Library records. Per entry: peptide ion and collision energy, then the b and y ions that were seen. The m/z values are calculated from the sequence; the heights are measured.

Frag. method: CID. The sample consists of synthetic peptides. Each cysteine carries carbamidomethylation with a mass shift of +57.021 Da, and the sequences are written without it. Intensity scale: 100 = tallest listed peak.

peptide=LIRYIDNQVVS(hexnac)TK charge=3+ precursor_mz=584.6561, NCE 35
<peaks>
319.1738, 2 y4²⁺
387.7291, 3 b6²⁺
444.7505, 3 b7²⁺
508.7798, 26 b8²⁺
538.2719, 24 y3
558.3140, 100 b9²⁺
607.8482, 21 b10²⁺
637.3403, 54 y4
659.4239, 2 b5
736.4087, 12 y5
763.3965, 3 y11²⁺
774.4509, 76 b6
888.4938, 1 b7
1016.5524, 1 b8
1214.6892, 1 b10
</peaks>

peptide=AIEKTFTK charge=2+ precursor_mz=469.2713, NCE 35
<peaks>
147.1128, 9 y1
185.1284, 23 b2
221.6366, 1 b4²⁺
248.1605, 23 y2
312.6894, 2 y5²⁺
314.1711, 5 b3
345.6947, 1 b6²⁺
377.2107, 22 y6²⁺
395.2289, 70 y3
396.2185, 14 b7²⁺
433.7527, 25 y7²⁺
442.2660, 11 b4
496.2766, 22 y4
543.3137, 5 b5
624.3715, 31 y5
690.3821, 6 b6
753.4141, 100 y6
791.4298, 14 b7
</peaks>

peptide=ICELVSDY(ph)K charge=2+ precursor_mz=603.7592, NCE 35
<peaks>
274.1220, 34 b2
390.1425, 46 y2
402.6806, 6 y6²⁺
403.1646, 49 b3
467.2019, 1 y7²⁺
505.1694, 18 y3
516.2487, 39 b4
547.2172, 67 y8²⁺
592.2014, 96 y4
615.3171, 21 b5
691.2698, 62 y5
702.3491, 5 b6
804.3539, 61 y6
817.3760, 26 b7
933.3965, 100 y7
1060.4056, 6 b8
1093.4271, 12 y8
</peaks>

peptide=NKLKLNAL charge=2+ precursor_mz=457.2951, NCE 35
<peaks>
132.1019, 3 y1
203.1390, 7 y2
242.6657, 1 b4²⁺
243.1452, 23 b2
299.2078, 5 b5²⁺
317.1819, 4 y3
356.2292, 26 b3
391.7478, 38 b7²⁺
400.2737, 17 y7²⁺
430.2660, 7 y4
484.3242, 4 b4
558.3610, 38 y5
597.4083, 6 b5
671.4450, 100 y6
711.4512, 6 b6
782.4883, 13 b7
799.5400, 1 y7
</peaks>

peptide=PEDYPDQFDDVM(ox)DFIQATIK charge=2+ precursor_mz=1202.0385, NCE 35
<peaks>
342.1296, 9 b3
361.2445, 7 y3
432.2816, 10 y4
505.1929, 38 b4
560.3402, 22 y5
591.3154, 1 y10²⁺
602.2457, 4 b5
673.4243, 16 y6
717.2726, 41 b6
820.4927, 42 y7
843.9058, 5 y14²⁺
845.3312, 20 b7
901.4193, 3 y15²⁺
935.5197, 28 y8
949.9457, 89 y16²⁺
992.3996, 27 b8
1031.4773, 100 y17²⁺
1082.5551, 43 y9
1088.9908, 16 y18²⁺
1107.4265, 48 b9
1153.5121, 10 y19²⁺
1181.6234, 41 y10
1222.4535, 30 b10
1296.6504, 63 y11
1321.5219, 21 b11
1411.6774, 56 y12
1468.5573, 10 b12
1558.7457, 49 y13
1583.5842, 31 b13
1686.8043, 28 y14
1730.6527, 7 b14
1801.8313, 9 y15
1843.7367, 24 b15
1898.8840, 77 y16
1971.7953, 6 b16
</peaks>

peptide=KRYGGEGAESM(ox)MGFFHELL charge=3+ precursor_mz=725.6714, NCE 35
<peaks>
245.1860, 12 y2
285.2033, 6 b2
346.1797, 6 b6²⁺
410.2090, 12 b8²⁺
474.7303, 29 b9²⁺
511.2875, 18 y4
518.2463, 18 b10²⁺
562.3096, 6 b5
570.7645, 6 y9²⁺
591.7640, 29 b11²⁺
614.2805, 12 y10²⁺
657.2843, 76 b12²⁺
658.3559, 35 y5
678.8018, 6 y11²⁺
685.7950, 24 b13²⁺
691.3522, 24 b6
714.3203, 18 y12²⁺
748.3737, 6 b7
759.3292, 35 b14²⁺
805.4243, 18 y6
819.4108, 18 b8
832.8634, 35 b15²⁺
862.4457, 59 y7
864.3738, 12 y16²⁺
901.3929, 94 b16²⁺
945.9055, 6 y17²⁺
948.4534, 35 b9
965.9142, 100 b17²⁺
993.4863, 41 y8
1022.4562, 82 b18²⁺
1023.9561, 53 y18²⁺
1035.4854, 6 b10
1140.5216, 6 y9
1227.5537, 12 y10
</peaks>

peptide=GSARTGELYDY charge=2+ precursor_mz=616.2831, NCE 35
<peaks>
182.0812, 5 y1
216.0979, 2 b3
237.1270, 1 b5²⁺
297.1081, 37 y2
372.1990, 7 b4
386.7010, 3 b8²⁺
460.1714, 24 y3
468.2327, 16 b9²⁺
473.2467, 4 b5
508.7378, 2 y8²⁺
525.7462, 83 b10²⁺
530.2681, 4 b6
544.2563, 3 y9²⁺
573.2555, 15 y4
587.7724, 1 y10²⁺
659.3107, 26 b7
702.2981, 2 y5
759.3196, 2 y6
772.3948, 56 b8
860.3672, 5 y7
935.4581, 100 b9
1016.4683, 2 y8
1050.4851, 35 b10
1087.5055, 1 y9
</peaks>

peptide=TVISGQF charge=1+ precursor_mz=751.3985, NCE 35
<peaks>
294.1448, 8 y2
314.2074, 8 b3
351.1663, 7 y3
401.2395, 11 b4
438.1983, 39 y4
458.2609, 9 b5
551.2824, 96 y5
586.3195, 100 b6
</peaks>

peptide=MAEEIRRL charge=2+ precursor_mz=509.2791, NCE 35
<peaks>
203.0849, 33 b2
279.1977, 67 y4²⁺
288.2030, 33 y2
332.1275, 17 b3
343.7190, 100 y5²⁺
408.2403, 17 y6²⁺
443.7318, 100 b7²⁺
444.3041, 67 y3
461.1701, 17 b4
557.3882, 17 y4
730.3552, 33 b6
</peaks>

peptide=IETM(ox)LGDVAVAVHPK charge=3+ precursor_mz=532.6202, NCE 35
<peaks>
243.1339, 9 b2
244.1656, 5 y2
276.1686, 1 y5²⁺
325.7029, 6 y6²⁺
361.2214, 3 y7²⁺
381.2245, 3 y3
410.7556, 2 y8²⁺
468.2691, 1 y9²⁺
480.2929, 10 y4
491.2170, 1 b4
496.7798, 4 y10²⁺
551.3300, 18 y5
553.3218, 3 y11²⁺
604.3011, 2 b5
626.8395, 4 y12²⁺
650.3984, 11 y6
676.8476, 3 b13²⁺
677.3634, 100 y13²⁺
721.4355, 6 y7
741.8847, 11 y14²⁺
776.3495, 4 b7
875.4179, 3 b8
946.4550, 4 b9
</peaks>

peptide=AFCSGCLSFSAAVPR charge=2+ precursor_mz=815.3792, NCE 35
<peaks>
272.1717, 60 y2
371.2401, 31 y3
379.1435, 5 b3
442.2773, 15 y4
466.1755, 2 b4
474.2691, 2 y9²⁺
513.3143, 19 y5
523.1970, 4 b5
554.2844, 1 y10²⁺
600.3464, 32 y6
683.2276, 7 b6
706.3265, 35 y13²⁺
747.4148, 30 y7
779.8607, 5 y14²⁺
796.3116, 17 b7
834.4468, 48 y8
883.3437, 11 b8
947.5309, 19 y9
1030.4121, 11 b9
1107.5615, 13 y10
1117.4441, 11 b10
1164.5830, 15 y11
1188.4812, 8 b11
1251.6150, 19 y12
1259.5183, 30 b12
1358.5868, 100 b13
1411.6456, 3 y13
1455.6395, 3 b14
</peaks>